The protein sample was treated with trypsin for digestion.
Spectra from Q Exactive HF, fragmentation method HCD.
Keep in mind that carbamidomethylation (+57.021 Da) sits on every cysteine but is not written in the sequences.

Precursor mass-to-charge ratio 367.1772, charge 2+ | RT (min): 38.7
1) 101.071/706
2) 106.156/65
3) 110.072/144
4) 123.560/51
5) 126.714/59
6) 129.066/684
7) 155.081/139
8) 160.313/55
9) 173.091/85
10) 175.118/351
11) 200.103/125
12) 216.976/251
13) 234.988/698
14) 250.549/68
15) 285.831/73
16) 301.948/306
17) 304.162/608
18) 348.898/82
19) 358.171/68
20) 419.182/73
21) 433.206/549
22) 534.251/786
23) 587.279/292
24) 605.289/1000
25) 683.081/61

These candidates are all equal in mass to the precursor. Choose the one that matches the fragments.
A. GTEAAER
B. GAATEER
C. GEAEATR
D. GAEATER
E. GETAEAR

B = GAATEER.

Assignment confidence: 0.99
Explained peaks: 101.071 = a2 | 129.066 = b2 | 155.081 = int. AT-H2O | 173.091 = int. AT | 175.118 = y1 | 200.103 = b3 | 304.162 = y2 | 358.171 = p-H2O(2+) | 433.206 = y3 | 534.251 = y4 | 587.279 = y5-H2O | 605.289 = y5